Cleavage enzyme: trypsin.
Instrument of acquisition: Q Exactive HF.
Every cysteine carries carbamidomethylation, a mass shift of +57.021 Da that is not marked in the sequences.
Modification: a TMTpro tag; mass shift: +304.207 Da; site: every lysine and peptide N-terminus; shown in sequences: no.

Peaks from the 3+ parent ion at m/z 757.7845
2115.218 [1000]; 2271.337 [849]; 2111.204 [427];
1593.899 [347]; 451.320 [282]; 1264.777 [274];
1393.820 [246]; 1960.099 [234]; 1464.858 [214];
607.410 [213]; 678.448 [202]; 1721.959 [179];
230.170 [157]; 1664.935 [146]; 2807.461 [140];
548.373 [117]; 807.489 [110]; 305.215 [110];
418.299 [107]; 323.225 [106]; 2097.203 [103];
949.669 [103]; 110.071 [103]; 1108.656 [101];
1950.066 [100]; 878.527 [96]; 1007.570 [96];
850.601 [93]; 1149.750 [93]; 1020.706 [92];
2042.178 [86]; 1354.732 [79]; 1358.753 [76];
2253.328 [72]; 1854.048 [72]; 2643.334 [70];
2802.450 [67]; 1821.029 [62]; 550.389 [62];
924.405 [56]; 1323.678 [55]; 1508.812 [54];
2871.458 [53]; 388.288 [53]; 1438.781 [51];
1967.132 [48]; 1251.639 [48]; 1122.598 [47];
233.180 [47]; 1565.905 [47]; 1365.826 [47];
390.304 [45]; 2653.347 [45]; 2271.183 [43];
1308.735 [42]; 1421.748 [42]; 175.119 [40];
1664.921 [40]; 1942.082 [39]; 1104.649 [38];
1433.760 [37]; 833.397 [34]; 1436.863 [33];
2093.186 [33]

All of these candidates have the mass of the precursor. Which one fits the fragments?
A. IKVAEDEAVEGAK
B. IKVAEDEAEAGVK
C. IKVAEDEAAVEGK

B, IKVAEDEAEAGVK.

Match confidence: very strong
Annotation:
y(1)	451.320
y(2)	550.389
y(3)	607.410
y(4)	678.448
y(5)	807.489
y(6)	878.527
y(7)	1007.570
y(8)	1122.598
y(9)	1251.639
y(11)	1421.748
y(12)	1854.048
b(1)	418.299
b(2)	850.601
b(3)	949.669
b(4)	1020.706
b(5)	1149.750
b(6)	1264.777
b(7)	1393.820
b(8)	1464.858
b(9)	1593.899
b(10)	1664.935
b(11)	1721.959
b(12)	1821.029
a(1)	390.304
a(7)	1365.826
a(8)	1436.863
a(9)	1565.905
p	2271.337
intact tag	305.215